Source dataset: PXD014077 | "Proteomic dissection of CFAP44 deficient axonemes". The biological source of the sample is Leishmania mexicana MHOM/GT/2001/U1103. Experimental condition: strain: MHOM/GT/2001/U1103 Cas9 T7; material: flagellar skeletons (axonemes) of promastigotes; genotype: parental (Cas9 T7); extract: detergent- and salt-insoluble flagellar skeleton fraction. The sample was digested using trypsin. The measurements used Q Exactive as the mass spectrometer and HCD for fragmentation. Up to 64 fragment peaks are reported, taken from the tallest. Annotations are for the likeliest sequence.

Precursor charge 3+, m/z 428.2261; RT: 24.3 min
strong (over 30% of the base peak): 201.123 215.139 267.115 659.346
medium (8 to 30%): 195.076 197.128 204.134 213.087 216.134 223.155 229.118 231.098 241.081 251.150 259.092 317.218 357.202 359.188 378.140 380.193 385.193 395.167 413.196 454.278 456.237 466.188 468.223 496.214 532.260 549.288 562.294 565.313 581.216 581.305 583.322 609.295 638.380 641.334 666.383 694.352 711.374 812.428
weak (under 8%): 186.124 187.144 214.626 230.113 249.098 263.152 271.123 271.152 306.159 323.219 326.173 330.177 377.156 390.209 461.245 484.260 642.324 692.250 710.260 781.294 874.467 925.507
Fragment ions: 204.13 -> y(2) +GK; 317.22 -> y(3) +I; 454.28 -> y(4) +H; 583.32 -> y(5) +E; 711.37 -> y(6) +Q; 812.43 -> y(7) +T; 925.51 -> y(8) +L; 229.12 -> b(2) +VE; 186.12 -> y(2)-H2O; 565.31 -> y(5)-H2O; 694.35 -> y(6)-NH3; 201.12 -> a(2); 377.16 -> int(QEH-H2O); 380.19 -> int(EHI); 395.17 -> int(QEH); 496.21 -> int(TQEH)
Best hit: VEELTQEHIGK 99%
Cleavages seen: 8 of 10
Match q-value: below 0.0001
Order not fixed by the main ion series: V1-E2, G10-K11
Probably mixed in: AMRPPLVASKPTASQR (4+), giving 359.19 -> b(3); 390.21 -> y(3); 456.24 -> b(4); 461.25 -> y(4); 562.29 -> y(5); 659.35 -> y(6)